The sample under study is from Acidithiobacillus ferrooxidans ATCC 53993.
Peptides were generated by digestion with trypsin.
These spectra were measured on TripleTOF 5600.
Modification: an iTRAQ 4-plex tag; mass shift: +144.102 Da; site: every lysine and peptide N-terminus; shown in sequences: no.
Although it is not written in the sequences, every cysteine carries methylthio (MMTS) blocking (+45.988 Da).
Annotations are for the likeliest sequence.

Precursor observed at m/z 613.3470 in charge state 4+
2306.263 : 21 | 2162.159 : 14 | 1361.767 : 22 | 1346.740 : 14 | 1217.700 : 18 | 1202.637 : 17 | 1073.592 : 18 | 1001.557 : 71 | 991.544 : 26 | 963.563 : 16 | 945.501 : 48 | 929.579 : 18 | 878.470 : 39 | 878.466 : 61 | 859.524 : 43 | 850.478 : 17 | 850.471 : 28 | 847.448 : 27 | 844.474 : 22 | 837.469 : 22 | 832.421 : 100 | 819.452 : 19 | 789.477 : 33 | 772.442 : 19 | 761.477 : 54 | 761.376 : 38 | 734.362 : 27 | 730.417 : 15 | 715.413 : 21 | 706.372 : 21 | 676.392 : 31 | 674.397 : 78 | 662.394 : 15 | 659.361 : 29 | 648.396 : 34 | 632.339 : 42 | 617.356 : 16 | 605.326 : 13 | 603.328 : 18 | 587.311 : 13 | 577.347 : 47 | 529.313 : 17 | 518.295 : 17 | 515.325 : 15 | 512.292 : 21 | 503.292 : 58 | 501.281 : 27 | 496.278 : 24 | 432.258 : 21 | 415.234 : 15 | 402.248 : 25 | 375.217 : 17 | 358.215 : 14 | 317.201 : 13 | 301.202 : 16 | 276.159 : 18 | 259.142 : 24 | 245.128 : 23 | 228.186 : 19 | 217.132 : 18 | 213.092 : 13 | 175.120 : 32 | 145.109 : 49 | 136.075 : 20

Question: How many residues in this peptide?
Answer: 18 residues long.

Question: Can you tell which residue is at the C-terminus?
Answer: R = arginine.

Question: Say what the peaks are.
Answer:
832.421 y8
1001.557 b14-NH3++
878.466 b5
503.292 y5
145.109 cleaved tag
945.501 y9
632.339 y6
761.376 y7
175.120 y1
850.471 a5
991.544 b6
496.278 b6++
259.142 y2-NH3
432.258 y4
1217.700 y10
375.217 b4++
730.417 y12++
662.394 b3
415.234 y4-NH3
1346.740 y11
358.215 y3-NH3

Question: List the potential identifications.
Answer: MNKSELIEKIAEEAGVTR (confidence 99%)
Likely interfering peptide: VREFLPDYPFLAAR [z=3] - y5 577.347, y6 674.397, b4 676.392, b5 789.477, y7 837.469